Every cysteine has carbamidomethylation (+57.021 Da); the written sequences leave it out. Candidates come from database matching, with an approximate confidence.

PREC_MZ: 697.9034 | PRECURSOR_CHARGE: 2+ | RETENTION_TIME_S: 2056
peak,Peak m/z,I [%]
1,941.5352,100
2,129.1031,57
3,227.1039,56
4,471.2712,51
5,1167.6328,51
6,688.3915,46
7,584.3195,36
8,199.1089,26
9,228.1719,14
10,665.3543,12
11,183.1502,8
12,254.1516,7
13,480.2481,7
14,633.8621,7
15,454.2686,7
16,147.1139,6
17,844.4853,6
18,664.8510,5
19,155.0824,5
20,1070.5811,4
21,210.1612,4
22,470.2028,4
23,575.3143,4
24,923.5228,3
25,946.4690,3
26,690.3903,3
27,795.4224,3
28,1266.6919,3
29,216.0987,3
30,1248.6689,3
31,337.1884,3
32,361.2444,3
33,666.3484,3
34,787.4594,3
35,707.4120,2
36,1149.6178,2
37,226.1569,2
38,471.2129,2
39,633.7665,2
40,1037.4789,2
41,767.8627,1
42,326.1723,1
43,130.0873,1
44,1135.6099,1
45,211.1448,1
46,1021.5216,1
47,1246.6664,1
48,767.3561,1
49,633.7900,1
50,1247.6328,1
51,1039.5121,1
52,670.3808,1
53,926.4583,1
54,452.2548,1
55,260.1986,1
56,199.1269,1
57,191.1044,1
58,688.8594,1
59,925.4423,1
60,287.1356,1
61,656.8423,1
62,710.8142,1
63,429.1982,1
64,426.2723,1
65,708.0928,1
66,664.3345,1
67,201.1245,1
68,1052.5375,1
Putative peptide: KVPEPGVPTETIK [very strong, 99%]
Elemental formula: C63H107N15O20 | Calculated mass: 1393.7817 Da | Cleavages seen: 10 of 12 | Protein match: Cyclin-dependent kinase 6 (CDK6, Q00534) | Species: Homo sapiens
Interpreted peaks: {"y(1)-H2O": 129.1031, "y(1)-NH3": 130.0873, "y(1)": 147.1139, "int PG": 155.0824, "int PT": 199.1089, "b(2)-H2O": 210.1612, "b(2)-NH3": 211.1448, "int PE": 227.1039, "b(2)": 228.1719, "int PGV": 254.1516, "y(2)": 260.1986, "int VPE": 326.1723, "y(3)": 361.2444, "a(4)": 426.2723, "int PTET": 429.1982, "int PGVPT": 452.2548, "b(4)": 454.2686, "y(9)++": 471.2712, "int PEPGV": 480.2481, "y(11)-H2O++": 575.3143, "y(11)++": 584.3195, "y(6)-H2O": 670.3808, "y(6)": 688.3915, "b(7)-NH3": 690.3903, "b(7)": 707.4120, "y(7)": 787.4594, "y(8)": 844.4853, "y(9)-H2O": 923.5228, "y(9)": 941.5352, "y(10)": 1070.5811, "b(11)": 1135.6099, "y(11)-H2O": 1149.6178, "y(11)": 1167.6328, "y(12)": 1266.6919}

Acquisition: Sampled organism(s): Homo sapiens. The data were collected using HCD fragmentation.